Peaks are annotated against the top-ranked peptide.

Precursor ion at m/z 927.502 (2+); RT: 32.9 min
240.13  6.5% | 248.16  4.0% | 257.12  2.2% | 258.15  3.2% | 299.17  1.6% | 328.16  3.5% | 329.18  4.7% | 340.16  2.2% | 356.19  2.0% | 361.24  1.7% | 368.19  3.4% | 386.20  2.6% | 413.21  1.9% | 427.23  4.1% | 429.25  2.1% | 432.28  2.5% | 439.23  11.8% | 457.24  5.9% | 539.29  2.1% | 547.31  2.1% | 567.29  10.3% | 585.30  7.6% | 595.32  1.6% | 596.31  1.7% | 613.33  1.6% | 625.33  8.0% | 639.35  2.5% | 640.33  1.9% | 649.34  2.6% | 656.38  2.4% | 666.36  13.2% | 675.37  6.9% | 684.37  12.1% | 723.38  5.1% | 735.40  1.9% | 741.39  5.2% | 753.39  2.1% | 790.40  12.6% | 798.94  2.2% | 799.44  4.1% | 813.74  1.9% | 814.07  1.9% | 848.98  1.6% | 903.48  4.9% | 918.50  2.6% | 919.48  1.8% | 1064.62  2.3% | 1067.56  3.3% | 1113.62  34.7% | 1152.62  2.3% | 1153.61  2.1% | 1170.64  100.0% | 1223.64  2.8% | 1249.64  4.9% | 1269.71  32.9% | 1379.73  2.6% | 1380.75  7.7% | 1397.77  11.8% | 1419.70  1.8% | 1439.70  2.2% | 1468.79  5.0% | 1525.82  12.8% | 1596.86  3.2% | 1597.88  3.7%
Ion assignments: y2 +TK at 248.16, y3 +L at 361.24, y4 +A at 432.28, y5 +D at 547.31, y6 +Q at 675.37, y7 +D at 790.40, y8 +I at 903.48, y10 +PL at 1113.62, y11 +G at 1170.64, y12 +V at 1269.71, y13 +Q at 1397.77, y14 +A at 1468.79, y15 +G at 1525.82, y16 +A at 1596.86, y16^2 at 798.94, b3 +GTV at 258.15, b4 +A at 329.18, b5 +G at 386.20, b6 +A at 457.24, b7 +Q at 585.30, b8 +V at 684.37, b9 +G at 741.39, b12 +PLI at 1064.62, y11-H2O at 1152.62, y11-NH3 at 1153.61, y13-NH3 at 1380.75, b3-H2O at 240.13, b5-H2O at 368.19, b6-H2O at 439.23, b7-H2O at 567.29, b8-H2O at 666.36, b9-H2O at 723.38, a6 at 429.25, a8 at 656.38, prec-H2O^2 at 918.50, GAQ internal at 257.12, AQV internal at 299.17, AGAQ internal at 328.16, GAQV internal at 356.19, y16^2 iso1 at 799.44
Best match: GTVAGAQVGPLIDQDALTK
Est. probability: 0.99
Modified residues: none | Molecular formula: C80H136N22O28 | Theoretical neutral mass: 1852.9894 Da | Backbone bonds with an ion: 14 of 18 | Protein: Succinate-semialdehyde dehydrogenase [NADP(+)] GabD (gabD2, A0A0D8FTL2) | Protein positions: 327-345

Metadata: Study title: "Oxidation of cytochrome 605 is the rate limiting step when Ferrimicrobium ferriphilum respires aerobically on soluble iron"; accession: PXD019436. Sample source (organism): Ferrimicrobium acidiphilum DSM 19497. The sample: strain: DSM 19497; material: cells. Digestion: trypsin. Data were collected with HCD fragmentation on Orbitrap Fusion.